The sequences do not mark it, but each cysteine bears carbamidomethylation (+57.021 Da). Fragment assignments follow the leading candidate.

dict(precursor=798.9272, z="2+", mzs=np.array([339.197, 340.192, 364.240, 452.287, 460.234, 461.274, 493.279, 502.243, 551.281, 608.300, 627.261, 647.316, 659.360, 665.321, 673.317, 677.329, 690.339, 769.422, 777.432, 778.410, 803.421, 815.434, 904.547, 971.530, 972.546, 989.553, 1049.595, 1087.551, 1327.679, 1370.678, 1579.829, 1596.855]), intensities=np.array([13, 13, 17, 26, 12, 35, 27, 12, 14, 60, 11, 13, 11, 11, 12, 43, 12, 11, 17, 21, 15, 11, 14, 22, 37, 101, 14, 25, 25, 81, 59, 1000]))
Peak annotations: 989.553 is y8, 1370.678 is y11 +HED, 364.240 is b3 +LIH, 493.279 is b4 +E, 608.300 is b5 +D, 665.321 is b6 +G, 778.410 is b7 +I, 971.530 is y8-18, 1087.551 is y9-17, 677.329 is y11-17^2, 647.316 is b6-18, 1596.855 is precursor
Putative IDs:
#1 LIHEDGIIRPYDR | high, 99%
Modified residues: none
Elemental formula: C71H113N21O21
Calculated mass: 1595.8420 Da
Matched intensity: 79%
Cleavages seen: 6 of 12
Source protein: Intermembrane lipid transfer protein VPS13C (VPS13C, Q709C8)
Observed mass: 1595.840 Da

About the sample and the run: The sample was sourced from Homo sapiens. Cleaved with trypsin. The peptides were measured on timsTOF Pro. Charge deconvolution was applied to those fragments whose charge was readable.